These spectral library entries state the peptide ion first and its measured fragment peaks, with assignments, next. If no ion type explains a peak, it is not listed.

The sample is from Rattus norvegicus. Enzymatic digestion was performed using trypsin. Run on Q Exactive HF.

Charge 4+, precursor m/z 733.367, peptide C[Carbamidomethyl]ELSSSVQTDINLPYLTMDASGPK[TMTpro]
136.076 21 [imm(Y)]
200.139 6 [int. VQ-CO]
201.123 6 [int. LS]
228.134 9 [int. VQ]
230.114 7 [int. QT]
233.128 18 [int. PY-CO]
261.123 23 [int. PY]
262.086 9 [a2]
290.081 20 [b2]
305.214 9 [cleaved tag]
348.123 6 [int. TMD]
374.207 12 [int. LPY]
403.165 14 [b3]
451.320 74 [y1]
475.256 8 [int. PYLT]
490.197 7 [b4]
548.373 100 [y2]
605.395 45 [y3]
646.250 10 [b6-H2O]
664.261 7 [b6]
692.427 31 [y4]
721.323 11 [int. PYLTMD]
745.318 11 [b7-H2O]
763.330 7 [b7]
763.464 13 [y5]
878.491 15 [y6]
1009.532 8 [y7]
1107.462 8 [b10]
1110.577 11 [y8]
1483.780 7 [y11]
Probability: 0.99

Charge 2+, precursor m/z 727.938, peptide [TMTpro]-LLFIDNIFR
120.081 8 [imm(F)]
158.092 3 [y1-NH3]
175.119 18 [y1]
305.161 7 [y2-NH3]
305.214 6 [cleaved tag]
322.187 3 [y2]
343.161 2 [int. IDN]
390.303 6 [a1]
418.298 15 [b1]
435.271 2 [y3]
490.229 2 [int. FIDN]
531.382 12 [b2]
532.287 6 [y4-NH3]
549.314 57 [y4]
647.314 2 [y5-NH3]
650.456 2 [a3]
664.341 4 [y5]
678.451 18 [b3]
777.425 4 [y6]
791.534 6 [b4]
906.561 17 [b5]
924.493 10 [y7]
1020.606 14 [b6]
1037.577 19 [y8]
1133.689 3 [b7]
1454.868 100 [p]
Probability: 0.99

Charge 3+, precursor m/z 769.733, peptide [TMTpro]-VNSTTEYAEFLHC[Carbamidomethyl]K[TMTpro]
110.071 52 [imm(H)]
120.081 33 [imm(F)]
136.076 42 [imm(Y)]
201.087 5 [int. AE]
305.215 17 [cleaved tag]
364.150 5 [int. EYA]
376.288 6 [a1]
404.283 16 [b1]
451.320 44 [y1]
518.327 10 [b2]
605.360 7 [b3]
611.351 80 [y2]
688.394 7 [b4-H2O]
706.407 30 [b4]
748.410 100 [y3]
789.443 19 [b5-H2O]
807.455 14 [b5]
861.495 28 [y4]
918.486 29 [b6-H2O]
936.497 78 [b6]
1008.563 22 [y5]
1071.564 6 [a7]
1099.560 41 [b7]
1137.605 14 [y6]
1170.597 29 [b8]
1208.644 14 [y7]
1299.641 38 [b9]
1371.706 11 [y8]
1446.709 19 [b10]
1559.795 9 [b11]
1601.798 6 [y10]
1903.917 10 [y13]
2307.190 33 [p]
Probability: 0.99